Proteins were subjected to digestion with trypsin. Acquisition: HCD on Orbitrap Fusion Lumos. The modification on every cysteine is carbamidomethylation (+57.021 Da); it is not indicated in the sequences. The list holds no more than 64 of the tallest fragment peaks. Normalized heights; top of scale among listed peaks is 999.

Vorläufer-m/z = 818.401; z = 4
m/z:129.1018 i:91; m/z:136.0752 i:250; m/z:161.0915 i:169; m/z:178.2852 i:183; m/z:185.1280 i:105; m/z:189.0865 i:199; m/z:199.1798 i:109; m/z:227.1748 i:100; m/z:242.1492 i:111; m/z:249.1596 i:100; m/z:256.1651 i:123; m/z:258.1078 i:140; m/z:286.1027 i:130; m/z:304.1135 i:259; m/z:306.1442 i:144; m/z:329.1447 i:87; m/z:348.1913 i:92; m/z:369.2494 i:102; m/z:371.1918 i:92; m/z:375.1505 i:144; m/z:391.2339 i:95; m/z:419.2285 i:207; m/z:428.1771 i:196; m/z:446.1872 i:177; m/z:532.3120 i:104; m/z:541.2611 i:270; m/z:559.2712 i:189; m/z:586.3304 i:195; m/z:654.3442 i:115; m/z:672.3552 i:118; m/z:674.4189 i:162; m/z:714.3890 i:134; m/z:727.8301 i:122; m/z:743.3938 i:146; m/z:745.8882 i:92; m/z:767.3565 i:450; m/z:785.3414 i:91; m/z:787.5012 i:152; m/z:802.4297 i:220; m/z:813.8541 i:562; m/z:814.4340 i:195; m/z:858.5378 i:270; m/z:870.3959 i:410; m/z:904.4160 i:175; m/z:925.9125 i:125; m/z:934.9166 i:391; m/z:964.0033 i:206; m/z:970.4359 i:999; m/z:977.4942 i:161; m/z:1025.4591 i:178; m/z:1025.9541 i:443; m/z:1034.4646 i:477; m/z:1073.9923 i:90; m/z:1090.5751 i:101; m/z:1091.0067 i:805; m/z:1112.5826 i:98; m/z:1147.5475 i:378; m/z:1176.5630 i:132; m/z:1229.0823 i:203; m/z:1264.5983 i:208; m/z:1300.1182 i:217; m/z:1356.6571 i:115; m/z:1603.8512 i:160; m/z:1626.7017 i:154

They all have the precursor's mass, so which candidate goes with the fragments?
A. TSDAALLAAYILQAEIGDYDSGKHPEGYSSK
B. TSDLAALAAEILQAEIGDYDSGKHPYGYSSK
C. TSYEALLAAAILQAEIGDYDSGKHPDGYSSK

A, peptide TSDAALLAAYILQAEIGDYDSGKHPEGYSSK. Matched b and y fragment ions: 29 for A, 12 for B and 3 for C.

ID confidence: 0.99
Peak identities:
161.09 → y3²⁺
541.26 → y5
767.36 → y7
904.42 → y8
1176.56 → y11
727.83 → y13²⁺
785.34 → y14²⁺
1626.70 → y15
813.85 → y15²⁺
870.40 → y16²⁺
934.92 → y17²⁺
970.44 → y18²⁺
1034.46 → y19²⁺
1091.01 → y20²⁺
1147.55 → y21²⁺
1229.08 → y22²⁺
1264.60 → y23²⁺
1300.12 → y24²⁺
1356.66 → y25²⁺
189.09 → b2
304.11 → b3
375.15 → b4
446.19 → b5
559.27 → b6
672.36 → b7
743.39 → b8
814.43 → b9
977.49 → b10
1090.58 → b11
129.10 → y1-H2O
925.91 → y17-H2O²⁺
1025.46 → y19-H2O²⁺
1025.95 → y19-NH3²⁺
286.10 → b3-H2O
428.18 → b5-H2O
654.34 → b7-H2O
185.13 → internal AL
199.18 → internal LL-CO
227.17 → internal LL
242.15 → internal LQ
256.17 → internal AAL
258.11 → internal DAA
306.14 → internal AAY
329.14 → internal QAE
348.19 → internal AYI
369.25 → internal AALL
371.19 → internal DAAL
419.23 → internal LAAY
136.08 → imm(Y)